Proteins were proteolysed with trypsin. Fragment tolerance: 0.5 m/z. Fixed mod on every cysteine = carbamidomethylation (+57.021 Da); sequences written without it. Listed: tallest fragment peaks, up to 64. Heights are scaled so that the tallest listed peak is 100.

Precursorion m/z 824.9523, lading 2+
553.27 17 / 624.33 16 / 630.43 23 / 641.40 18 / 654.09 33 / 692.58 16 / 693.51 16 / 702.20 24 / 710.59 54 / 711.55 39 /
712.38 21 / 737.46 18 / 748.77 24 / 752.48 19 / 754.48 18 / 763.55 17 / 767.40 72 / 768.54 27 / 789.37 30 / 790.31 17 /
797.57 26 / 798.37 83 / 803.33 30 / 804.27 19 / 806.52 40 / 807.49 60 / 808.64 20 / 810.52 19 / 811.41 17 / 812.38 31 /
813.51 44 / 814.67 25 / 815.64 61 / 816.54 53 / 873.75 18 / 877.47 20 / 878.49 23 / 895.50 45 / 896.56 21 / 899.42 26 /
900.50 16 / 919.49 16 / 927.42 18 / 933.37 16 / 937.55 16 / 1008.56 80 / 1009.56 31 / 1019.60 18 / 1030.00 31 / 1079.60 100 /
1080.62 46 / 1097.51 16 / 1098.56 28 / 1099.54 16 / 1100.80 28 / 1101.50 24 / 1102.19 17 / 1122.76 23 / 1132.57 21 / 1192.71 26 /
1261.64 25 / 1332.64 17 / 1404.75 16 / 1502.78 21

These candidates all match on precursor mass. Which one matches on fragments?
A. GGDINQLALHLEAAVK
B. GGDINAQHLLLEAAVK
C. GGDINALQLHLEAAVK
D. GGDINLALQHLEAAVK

Answer: D

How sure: 0.99
Fragment assignments:
553.27: b6-NH3+
624.33: b7-NH3+
630.43: y6+
641.40: b7+
654.09: y12++
710.59: y13++
737.46: b8-NH3+
754.48: b8+
767.40: y7+
768.54: y7+ isotope
815.64: precursor-H2O++
877.47: y8-H2O+
878.49: y8-NH3+
895.50: y8+
896.56: y8+ isotope
1008.56: y9+
1009.56: y9+ isotope
1019.60: b10+
1079.60: y10+
1080.62: y10+ isotope
1132.57: b11+
1192.71: y11+
1261.64: b12+
1332.64: b13+
1502.78: b15+